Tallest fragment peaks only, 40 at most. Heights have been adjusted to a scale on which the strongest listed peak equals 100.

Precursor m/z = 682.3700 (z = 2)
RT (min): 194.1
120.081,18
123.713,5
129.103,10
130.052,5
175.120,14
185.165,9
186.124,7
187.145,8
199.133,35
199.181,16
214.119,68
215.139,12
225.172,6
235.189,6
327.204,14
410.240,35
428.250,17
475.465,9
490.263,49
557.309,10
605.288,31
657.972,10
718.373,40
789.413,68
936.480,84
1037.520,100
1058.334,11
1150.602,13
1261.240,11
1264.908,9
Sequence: [Carbamyl]-AVLTFALDSVER
Confidence: 99%
Modifications: carbamylation on the N-terminus; Theoretical neutral mass: 1362.7143 Da; Bonds covered: 8 of 11; Protein's organism: Homo sapiens; Neutral mass: 1362.725 Da
Ions assigned: 120.081 imm F; 175.120 y(1); 186.124 a(2); 187.145 int. LT-28; 214.119 b(2); 215.139 int. LT; 327.204 b(3); 410.240 b(4)-18; 428.250 b(4); 490.263 y(4); 557.309 b(5)-18; 605.288 y(5); 718.373 y(6); 789.413 y(7); 936.480 y(8); 1037.520 y(9); 1150.602 y(10)

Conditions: This sample is of Homo sapiens origin. The sample: run type: fraction series; strain: HEK293; material: cells; dose: 250 µg peptide; fraction: 01. Digestion was done with trypsin. Precursors were fragmented using HCD.